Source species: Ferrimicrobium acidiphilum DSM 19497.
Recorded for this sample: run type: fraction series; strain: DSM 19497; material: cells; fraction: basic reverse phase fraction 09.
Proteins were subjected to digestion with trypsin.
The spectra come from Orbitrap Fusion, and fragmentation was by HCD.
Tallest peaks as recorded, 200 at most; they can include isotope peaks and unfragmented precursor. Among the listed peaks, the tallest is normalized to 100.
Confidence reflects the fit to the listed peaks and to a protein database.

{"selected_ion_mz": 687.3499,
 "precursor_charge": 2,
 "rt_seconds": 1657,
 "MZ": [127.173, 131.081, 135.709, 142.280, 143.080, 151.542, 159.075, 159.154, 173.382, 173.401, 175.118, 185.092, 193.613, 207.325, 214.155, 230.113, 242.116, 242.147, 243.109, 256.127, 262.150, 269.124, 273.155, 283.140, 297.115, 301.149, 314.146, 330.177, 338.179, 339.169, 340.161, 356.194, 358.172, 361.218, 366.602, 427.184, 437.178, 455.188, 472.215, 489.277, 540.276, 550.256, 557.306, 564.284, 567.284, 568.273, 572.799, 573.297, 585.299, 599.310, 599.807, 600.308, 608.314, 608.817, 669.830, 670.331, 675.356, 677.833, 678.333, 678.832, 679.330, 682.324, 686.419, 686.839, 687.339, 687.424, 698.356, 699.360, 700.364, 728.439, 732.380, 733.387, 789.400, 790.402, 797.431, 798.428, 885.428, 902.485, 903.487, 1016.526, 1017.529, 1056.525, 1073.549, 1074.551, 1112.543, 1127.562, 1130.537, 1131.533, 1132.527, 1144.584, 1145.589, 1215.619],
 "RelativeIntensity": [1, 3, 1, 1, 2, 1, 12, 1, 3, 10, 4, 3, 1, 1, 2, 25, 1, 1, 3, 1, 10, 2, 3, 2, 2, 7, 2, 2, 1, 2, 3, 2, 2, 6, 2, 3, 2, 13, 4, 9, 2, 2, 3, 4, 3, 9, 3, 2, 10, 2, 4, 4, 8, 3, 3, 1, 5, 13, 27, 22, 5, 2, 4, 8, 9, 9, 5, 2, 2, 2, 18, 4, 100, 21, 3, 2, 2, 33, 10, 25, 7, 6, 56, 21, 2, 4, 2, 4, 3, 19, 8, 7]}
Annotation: a2 = 131.081; internal AA = 143.080; b2 = 159.075; y1 = 175.118; b3 = 230.113; internal AGN = 243.109; y2 = 262.150; a4 = 273.155; b4-H2O = 283.140; b4 = 301.149; internal AAGN = 314.146; a5 = 330.177; b5-H2O = 340.161; internal AGNL = 356.194; b5 = 358.172; y3 = 361.218; b6-NH3 = 455.188; b6 = 472.215; y4 = 489.277; a7 = 557.306; y11-NH3²⁺ = 564.284; b7-H2O = 567.284; b7-NH3 = 568.273; y11²⁺ = 572.799; y11²⁺ 13C = 573.297; b7 = 585.299; y12-H2O²⁺ = 599.310; y12-NH3²⁺ = 599.807; y12-NH3²⁺ 13C = 600.308; y12²⁺ = 608.314; y12²⁺ 13C = 608.817; y5 = 675.356; y6 = 732.380; y6 13C = 733.387; y7 = 789.400; y7 13C = 790.402; b10 = 885.428; y8 = 902.485; y8 13C = 903.487; y9 = 1016.526; y9 13C = 1017.529; y10-NH3 = 1056.525; y10 = 1073.549; y10 13C = 1074.551; b12 = 1112.543; y11-NH3 = 1127.562; y11 = 1144.584; y11 13C = 1145.589; y12 = 1215.619
Match: SAAAGNLGGWQVSR (99%)
Modifications: none
Calculated monoisotopic mass: 1372.6848 Da
Error: +0.4 ppm
Matched intensity: 75%
Backbone bonds with an ion: 12 of 13
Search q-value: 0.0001
Source protein: Dimethyl sulfoxide reductase DmsA (dmsA, A0A0D8FXE4)
Taxon: Ferrimicrobium acidiphilum
Measured neutral mass: 1372.685 Da